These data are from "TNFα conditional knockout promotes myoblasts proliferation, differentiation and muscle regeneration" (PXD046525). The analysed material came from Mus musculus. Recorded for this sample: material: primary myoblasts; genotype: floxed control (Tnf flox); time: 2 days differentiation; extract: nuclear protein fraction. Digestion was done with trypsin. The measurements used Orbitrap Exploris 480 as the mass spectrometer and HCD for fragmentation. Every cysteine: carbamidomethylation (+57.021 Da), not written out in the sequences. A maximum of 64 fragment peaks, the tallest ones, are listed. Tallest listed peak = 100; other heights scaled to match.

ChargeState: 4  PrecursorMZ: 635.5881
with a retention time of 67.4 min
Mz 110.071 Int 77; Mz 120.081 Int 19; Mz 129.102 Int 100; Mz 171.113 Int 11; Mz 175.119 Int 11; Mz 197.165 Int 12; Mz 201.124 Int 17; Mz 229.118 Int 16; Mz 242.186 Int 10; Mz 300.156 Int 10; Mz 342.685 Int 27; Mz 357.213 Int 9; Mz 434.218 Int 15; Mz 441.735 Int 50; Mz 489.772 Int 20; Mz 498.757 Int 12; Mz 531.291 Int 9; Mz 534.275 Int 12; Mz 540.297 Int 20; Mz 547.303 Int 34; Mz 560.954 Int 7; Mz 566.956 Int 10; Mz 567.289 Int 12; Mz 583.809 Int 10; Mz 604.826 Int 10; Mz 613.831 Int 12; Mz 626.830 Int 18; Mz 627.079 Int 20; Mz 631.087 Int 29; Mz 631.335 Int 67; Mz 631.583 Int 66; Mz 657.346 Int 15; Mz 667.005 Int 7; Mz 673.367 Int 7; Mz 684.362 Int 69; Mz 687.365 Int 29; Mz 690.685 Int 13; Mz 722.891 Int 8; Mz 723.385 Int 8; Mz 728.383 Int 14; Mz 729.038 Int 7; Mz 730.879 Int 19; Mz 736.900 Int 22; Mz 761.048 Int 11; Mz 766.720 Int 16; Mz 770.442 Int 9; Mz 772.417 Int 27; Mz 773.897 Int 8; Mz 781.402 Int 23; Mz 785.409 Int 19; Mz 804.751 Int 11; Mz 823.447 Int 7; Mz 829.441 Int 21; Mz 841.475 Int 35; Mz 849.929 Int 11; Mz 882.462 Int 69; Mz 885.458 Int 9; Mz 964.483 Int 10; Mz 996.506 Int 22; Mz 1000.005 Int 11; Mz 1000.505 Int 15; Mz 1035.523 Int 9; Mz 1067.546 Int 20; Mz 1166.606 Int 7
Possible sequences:
1) KLDLAASAAHTFFVANPTHLQMR 99%
Elemental formula: C114H179N33O31S; Mass error: +2.7 ppm; Bond coverage: 19 of 22; Measured neutral mass: 2538.323 Da; Stretches of unproven order: K1-L2, S7-A8, Q21-M22
Peaks accounted for: 110.07 imm. H, 120.08 imm. F, 171.11 internal VA, 175.12 y1, 201.12 internal LD-28, 229.12 internal LD, 242.19 b2, 300.16 internal DLA, 342.69 y5^2, 357.21 b3, 434.22 y3, 441.74 y7^2, 489.77 b10^2, 498.76 y8^2, 531.29 b11-18^2, 534.28 y9^2, 540.30 b11^2, 547.30 y4, 566.96 y14^3, 567.29 y14^3+i, 583.81 y10^2, 604.83 b12-18^2, 613.83 b12^2, 631.09 precursor-18^4, 631.34 precursor-17^4, 631.58 precursor-17^4+i, 657.35 y11^2, 667.01 y18^3, 684.36 y5, 687.37 b13^2, 690.69 y19^3, 728.38 y20^3, 730.88 y12^2, 736.90 b14^2, 766.72 y21^3, 770.44 b8, 772.42 b15^2, 781.40 y13^2, 785.41 y6, 829.44 b16^2, 841.48 b9, 849.93 y14^2, 882.46 y7, 885.46 y15^2, 964.48 y17^2, 996.51 y8, 1000.01 y18^2, 1000.51 y18^2+i, 1035.52 y19^2, 1067.55 y9, 1166.61 y10